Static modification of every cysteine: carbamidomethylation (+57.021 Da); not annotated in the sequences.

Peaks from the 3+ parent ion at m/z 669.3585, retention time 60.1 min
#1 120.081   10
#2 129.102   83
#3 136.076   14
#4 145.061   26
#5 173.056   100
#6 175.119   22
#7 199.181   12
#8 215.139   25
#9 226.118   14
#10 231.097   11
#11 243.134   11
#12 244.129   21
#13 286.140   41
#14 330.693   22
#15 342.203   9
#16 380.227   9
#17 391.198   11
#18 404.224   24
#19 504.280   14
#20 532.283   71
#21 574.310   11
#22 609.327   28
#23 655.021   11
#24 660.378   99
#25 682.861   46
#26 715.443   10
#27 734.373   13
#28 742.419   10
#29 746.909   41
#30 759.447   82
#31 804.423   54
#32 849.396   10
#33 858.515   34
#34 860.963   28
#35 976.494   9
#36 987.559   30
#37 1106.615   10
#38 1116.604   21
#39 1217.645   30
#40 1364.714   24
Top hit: [Carbamyl]-EILDKFTEEVVKQTQR
ID confidence: 99%
Calculated mass: 2005.0480 Da; Error: +2.8 ppm; Backbone bonds with an ion: 14 of 15; Source protein: 4-trimethylaminobutyraldehyde dehydrogenase (ALDH9A1, P49189); Protein positions: 299-314; Taxon: Homo sapiens; Precursor neutral mass: 2005.054 Da; Order not shown by the fragments: T14-Q15
Assigned peaks:
#1 120.081   10 F immonium
#2 129.102   83 ?
#3 136.076   14 ?
#4 145.061   26 a1
#5 173.056   100 b1
#6 175.119   22 y1
#7 199.181   12 ?
#8 215.139   25 ?
#9 226.118   14 ?
#10 231.097   11 int TE
#11 243.134   11 ?
#12 244.129   21 int DK
#13 286.140   41 b2
#14 330.693   22 y5^2+
#15 342.203   9 int ILD
#16 380.227   9 y6^2+
#17 391.198   11 int DKF
#18 404.224   24 y3
#19 504.280   14 int LDKF
#20 532.283   71 y4
#21 574.310   11 y14^3+
#22 609.327   28 y10^2+
#23 655.021   11 ?
#24 660.378   99 y5
#25 682.861   46 y11^2+
#26 715.443   10 ?
#27 734.373   13 ?
#28 742.419   10 y6-NH3
#29 746.909   41 y12^2+
#30 759.447   82 y6
#31 804.423   54 y13^2+
#32 849.396   10 ?
#33 858.515   34 y7
#34 860.963   28 y14^2+
#35 976.494   9 ?
#36 987.559   30 y8
#37 1106.615   10 ?
#38 1116.604   21 y9
#39 1217.645   30 y10
#40 1364.714   24 y11

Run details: Species: Homo sapiens. Experimental condition: clinical group: histologically normal; time: fetal; material: testis; extract: basic reversed-phase peptide fractionation; method: basic reversed-phase fractionation, LTQ Orbitrap Elite; fraction: 22. Proteins were subjected to digestion with trypsin. Fragment ions were generated by HCD.